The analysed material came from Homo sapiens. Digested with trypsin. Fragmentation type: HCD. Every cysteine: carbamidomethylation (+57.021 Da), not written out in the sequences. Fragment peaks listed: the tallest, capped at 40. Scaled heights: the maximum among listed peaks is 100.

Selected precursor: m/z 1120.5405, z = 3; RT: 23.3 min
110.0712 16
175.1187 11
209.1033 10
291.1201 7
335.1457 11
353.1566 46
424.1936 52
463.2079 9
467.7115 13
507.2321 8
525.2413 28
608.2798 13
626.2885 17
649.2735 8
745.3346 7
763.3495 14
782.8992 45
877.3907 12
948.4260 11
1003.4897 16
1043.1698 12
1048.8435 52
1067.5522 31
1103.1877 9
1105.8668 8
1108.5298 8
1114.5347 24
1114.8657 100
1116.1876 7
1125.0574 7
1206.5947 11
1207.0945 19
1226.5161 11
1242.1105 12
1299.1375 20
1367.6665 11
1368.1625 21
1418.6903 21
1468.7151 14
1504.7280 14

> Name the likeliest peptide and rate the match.
NTHATTHNAYDLEVIDIFKIEREGECQR
Posterior probability: 99%
Alternatives: none in contention

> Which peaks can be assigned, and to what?
1114.87  parent-NH3 3+
424.19  b4
1048.84  y26 3+
353.16  b3
782.90  y12 2+
1067.55  y17 2+
525.24  b5
1114.53  parent-H2O 3+
1368.16  y22 2+ 13C
1299.14  y21 2+
1207.09  y19 2+ 13C
626.29  b6
110.07  imm. H
763.35  b7
1468.72  y24 2+
467.71  y7 2+
608.28  b6-H2O
877.39  b8
1242.11  y20 2+
948.43  b9
175.12  y1
1367.67  y22 2+
1226.52  b11
335.15  b3-H2O
1206.59  y19 2+
209.10  int(HA)
463.21  y3
649.27  y5
507.23  b5-H2O
745.33  b7-H2O
1125.06  y18 2+